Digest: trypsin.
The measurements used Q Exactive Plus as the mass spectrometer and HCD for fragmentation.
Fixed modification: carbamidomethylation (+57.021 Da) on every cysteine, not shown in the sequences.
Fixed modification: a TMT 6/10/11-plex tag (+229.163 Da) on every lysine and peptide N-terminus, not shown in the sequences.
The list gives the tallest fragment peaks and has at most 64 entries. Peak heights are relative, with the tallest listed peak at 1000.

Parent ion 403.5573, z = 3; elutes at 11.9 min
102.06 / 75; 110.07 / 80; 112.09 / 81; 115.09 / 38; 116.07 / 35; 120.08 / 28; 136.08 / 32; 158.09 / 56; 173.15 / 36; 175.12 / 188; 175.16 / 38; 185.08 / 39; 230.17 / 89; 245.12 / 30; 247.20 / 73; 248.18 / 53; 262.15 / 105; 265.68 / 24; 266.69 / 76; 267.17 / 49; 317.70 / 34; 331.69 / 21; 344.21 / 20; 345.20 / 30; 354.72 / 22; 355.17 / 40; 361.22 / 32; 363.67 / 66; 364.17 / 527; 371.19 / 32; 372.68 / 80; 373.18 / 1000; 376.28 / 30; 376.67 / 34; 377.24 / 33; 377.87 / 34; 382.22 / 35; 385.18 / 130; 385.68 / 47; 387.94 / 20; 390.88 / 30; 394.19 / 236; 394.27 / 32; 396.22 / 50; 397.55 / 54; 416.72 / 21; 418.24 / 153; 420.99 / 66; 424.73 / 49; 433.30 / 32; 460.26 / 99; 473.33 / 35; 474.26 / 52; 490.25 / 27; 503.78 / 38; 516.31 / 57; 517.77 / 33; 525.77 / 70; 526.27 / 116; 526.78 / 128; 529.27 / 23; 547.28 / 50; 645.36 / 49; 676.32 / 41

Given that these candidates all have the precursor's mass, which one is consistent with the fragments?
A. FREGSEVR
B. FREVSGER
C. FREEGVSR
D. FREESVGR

FREEGVSR, option C. b and y ions with a match: 8 for A, 8 for B, 14 for C and 10 for D.

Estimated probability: 99%
Annotation: 175.12 -> y1, 418.24 -> y4, 262.15 -> y2, 230.17 -> intact tag, 112.09 -> imm(R-NH3), 102.06 -> imm(E), 516.31 -> b2-NH3, 158.09 -> y1-NH3, 397.55 -> prec-H2O+++, 474.26 -> b6++, 547.28 -> y5, 396.22 -> b4++, 267.17 -> b2++, 424.73 -> b5++, 645.36 -> b3-NH3, 676.32 -> y6, 377.24 -> b1, 517.77 -> b7++, 361.22 -> y3, 245.12 -> y2-NH3, 120.08 -> imm(F), 529.27 -> y5-H2O, 416.72 -> y7++, 331.69 -> b3++